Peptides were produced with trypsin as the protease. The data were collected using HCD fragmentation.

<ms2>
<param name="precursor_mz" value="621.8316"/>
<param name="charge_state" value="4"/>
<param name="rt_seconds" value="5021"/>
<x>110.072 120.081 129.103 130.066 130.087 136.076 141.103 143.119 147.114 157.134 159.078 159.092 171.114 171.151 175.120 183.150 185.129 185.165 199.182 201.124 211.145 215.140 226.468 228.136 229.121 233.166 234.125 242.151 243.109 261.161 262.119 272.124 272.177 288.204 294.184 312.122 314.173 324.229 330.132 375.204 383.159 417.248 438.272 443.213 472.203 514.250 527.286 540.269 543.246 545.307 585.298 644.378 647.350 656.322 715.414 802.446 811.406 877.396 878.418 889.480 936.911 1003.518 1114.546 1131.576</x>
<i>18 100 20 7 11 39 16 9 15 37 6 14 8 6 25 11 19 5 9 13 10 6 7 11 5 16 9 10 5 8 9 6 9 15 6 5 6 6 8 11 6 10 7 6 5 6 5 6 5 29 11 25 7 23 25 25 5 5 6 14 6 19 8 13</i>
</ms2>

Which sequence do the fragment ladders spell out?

Since the precursor at m/z 621.8316 has charge 4+, its neutral mass is 2483.297 Da.

The y ions, taken from the C-terminus, build up from water plus a proton (19.018):
y1 175.120: +156.102 = R
y2 288.204: +113.084 = L/I
y3 417.248: +129.044 = E
y4 545.307: +128.059 = Q
y5 644.378: +99.071 = V
y6 715.414: +71.036 = A
y7 802.446: +87.032 = S
y8 889.480: +87.034 = S
y9 1003.518: +114.038 = N
y10 1131.576: +128.058 = Q
Last y ion to MH+: 1352.73 = a gap (residues unknown)

b ladder, starting at 1.007 for a proton, read from the N-terminus:
b2 185.129: +184.122 = tentatively A + L/I, order unknown
b3 314.173: +129.044 = E
b4 443.213: +129.040 = E
b5 514.250: +71.037 = A
b6 585.298: +71.048 = A
b7 656.322: +71.024 = A

Joining the ladders at b 656.322 and y 1131.576: 697.41 = a gap (residues unknown)

Result: [gap 184.122]EEAAA[gap 697.41]QNSSAVQELR, incomplete where a mass is shown. Mass does not tell L from I, so L stands for either.

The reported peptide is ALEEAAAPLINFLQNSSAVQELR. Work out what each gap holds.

AL weighs 184.121, for the gap of 184.122.
PLINFL weighs 697.416, for the gap of 697.41.
The peptide's calculated mass is 2483.302 Da.

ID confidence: firm
Peak labels: {"immonium F": 120.081, "int(AV-CO)": 143.119, "a2": 157.134, "int(SA)": 159.078, "int(AV)": 171.114, "y1": 175.120, "int(PL-CO)": 183.150, "b2": 185.129, "int(PL)": 211.145, "int(IN)": 228.136, "int(FL-CO)": 233.166, "int(NF-CO)": 234.125, "int(LQ)": 242.151, "int(QN)": 243.109, "int(FL)": 261.161, "int(NF)": 262.119, "int(EAA)": 272.124, "y2": 288.204, "int(EEA-H2O)": 312.122, "b3": 314.173, "int(PLI)": 324.229, "int(EEA)": 330.132, "int(INF)": 375.204, "y3": 417.248, "int(PLIN)": 438.272, "b4": 443.213, "b5": 514.250, "y4-H2O": 527.286, "y4": 545.307, "b6": 585.298, "y5": 644.378, "b7": 656.322, "y6": 715.414, "y7": 802.446, "y8": 889.480, "y9": 1003.518, "y10-NH3": 1114.546, "y10": 1131.576}